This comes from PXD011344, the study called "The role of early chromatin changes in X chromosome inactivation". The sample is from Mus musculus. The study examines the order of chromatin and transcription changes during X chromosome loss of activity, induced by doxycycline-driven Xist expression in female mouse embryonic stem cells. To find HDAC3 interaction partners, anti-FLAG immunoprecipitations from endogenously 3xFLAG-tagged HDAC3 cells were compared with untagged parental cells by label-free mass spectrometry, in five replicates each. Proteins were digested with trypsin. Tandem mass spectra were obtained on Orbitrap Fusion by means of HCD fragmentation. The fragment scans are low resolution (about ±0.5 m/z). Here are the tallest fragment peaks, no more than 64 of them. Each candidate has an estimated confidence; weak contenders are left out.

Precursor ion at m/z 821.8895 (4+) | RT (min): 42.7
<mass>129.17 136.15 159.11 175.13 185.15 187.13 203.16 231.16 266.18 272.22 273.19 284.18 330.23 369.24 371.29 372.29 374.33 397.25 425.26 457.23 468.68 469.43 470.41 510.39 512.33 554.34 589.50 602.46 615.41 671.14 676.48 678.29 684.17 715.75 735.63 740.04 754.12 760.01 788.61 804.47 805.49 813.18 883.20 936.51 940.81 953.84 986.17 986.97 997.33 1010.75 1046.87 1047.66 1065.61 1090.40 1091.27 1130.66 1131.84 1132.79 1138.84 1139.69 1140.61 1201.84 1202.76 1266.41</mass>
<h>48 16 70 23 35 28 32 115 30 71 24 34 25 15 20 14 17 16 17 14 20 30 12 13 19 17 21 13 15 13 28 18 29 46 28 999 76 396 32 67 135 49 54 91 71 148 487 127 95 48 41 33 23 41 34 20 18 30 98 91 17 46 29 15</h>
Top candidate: TEVPPDDEPAYCPRPVYQYKPYQSSQAR [fairly confident, 90%]
Formula: C146H214N38O47S | Theoretical neutral mass: 3283.5244 Da | Share of listed intensity explained: 35% | Bonds covered: 8 of 27 | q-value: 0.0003 | Organism: Mus musculus | Neutral mass: 3283.529 Da
Fragment annotation: [(175.13, "y1"), (203.16, "a2"), (231.16, "b2 or y4++"), (330.23, "b3"), (468.68, "y8++"), (676.48, "y6"), (754.12, "b7"), (760.01, "y12++"), (883.20, "b8"), (936.51, "y8"), (953.84, "y24+++"), (986.17, "y25+++"), (1201.84, "y20++")]